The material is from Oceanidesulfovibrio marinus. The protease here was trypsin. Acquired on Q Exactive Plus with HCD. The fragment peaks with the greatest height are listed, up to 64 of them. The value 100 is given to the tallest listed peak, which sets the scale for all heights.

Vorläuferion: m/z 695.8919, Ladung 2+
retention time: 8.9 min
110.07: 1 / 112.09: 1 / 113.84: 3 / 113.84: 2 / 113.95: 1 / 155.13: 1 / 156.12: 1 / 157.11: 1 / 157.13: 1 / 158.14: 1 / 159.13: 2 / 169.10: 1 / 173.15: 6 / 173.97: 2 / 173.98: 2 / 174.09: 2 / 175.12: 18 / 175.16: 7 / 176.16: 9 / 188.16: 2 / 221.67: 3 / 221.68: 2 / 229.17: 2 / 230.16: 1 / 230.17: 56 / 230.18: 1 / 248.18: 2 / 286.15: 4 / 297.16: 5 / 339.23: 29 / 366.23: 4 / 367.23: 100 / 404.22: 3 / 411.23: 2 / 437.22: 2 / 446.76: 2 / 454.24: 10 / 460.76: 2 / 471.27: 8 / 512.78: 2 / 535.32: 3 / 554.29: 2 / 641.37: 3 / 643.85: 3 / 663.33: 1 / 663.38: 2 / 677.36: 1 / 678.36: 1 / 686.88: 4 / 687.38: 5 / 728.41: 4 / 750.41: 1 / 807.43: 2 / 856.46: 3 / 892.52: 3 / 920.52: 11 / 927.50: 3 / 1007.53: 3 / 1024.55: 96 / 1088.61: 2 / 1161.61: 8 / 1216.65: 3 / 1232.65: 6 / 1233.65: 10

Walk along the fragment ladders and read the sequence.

The precursor appears at m/z 695.8919 with charge 2+; its neutral mass is 1389.769 Da.

y ions read from the C-terminal end; the starting point is water plus a proton (19.018):
y1 175.12: +156.10 = R
y 471.27: +296.15 = a gap, not read here
y 641.37: +170.10 = a mass that would fit A + V, or G + L/I
y 728.41: +87.04 = S
y 856.46: +128.05 = Q
y 927.50: +71.04 = A
y 1024.55: +97.05 = P
Beyond the last y ion, up to the whole peptide (MH+): 366.23 = H with the terminal +229.16

Stepping through the b ions from the N-terminus, beginning from a proton (1.007):
b1 367.23: +366.22 = H with the terminal +229.16
b3 535.32: +168.09 = a mass that would fit A + P
b4 663.38: +128.06 = Q
b5 750.41: +87.03 = S
b6 807.43: +57.02 = G
b7 920.52: +113.09 = L/I
b9 1088.61: +168.09 = a mass that would fit A + P
b10 1216.65: +128.04 = Q
Spacing between the final b ion and MH+ minus water: 156.12 = R

These steps get as far as [TMT6plex]-HPAQSGL[gap 168.09]QR, leaving the gaps open. Each L may be isoleucine.

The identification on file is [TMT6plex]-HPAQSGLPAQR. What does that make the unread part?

168.09: PA, 168.090 by calculation
Calculated mass 1389.768 Da; observed 1389.769 Da.

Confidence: confident, 99%
Peak identities: H immonium = 110.07, R-NH3 immonium = 112.09, y1-H2O = 157.11, internal PA = 169.10, y1 = 175.12, cleaved tag = 230.17, y2-NH3 = 286.15, internal PAQ = 297.16, a1 = 339.23, b1 = 367.23, b6++ = 404.22, y4-NH3 = 454.24, b7++ = 460.76, y4 = 471.27, y10++ = 512.78, b3 = 535.32, internal PAQSGL = 554.29, y6 = 641.37, b4 = 663.38, precursor-H2O++ = 686.88, precursor-NH3++ = 687.38, y7 = 728.41, b5 = 750.41, b6 = 807.43, y8 = 856.46, a7 = 892.52, b7 = 920.52, y9 = 927.50, y10-NH3 = 1007.53, y10 = 1024.55, b9 = 1088.61, b10 = 1216.65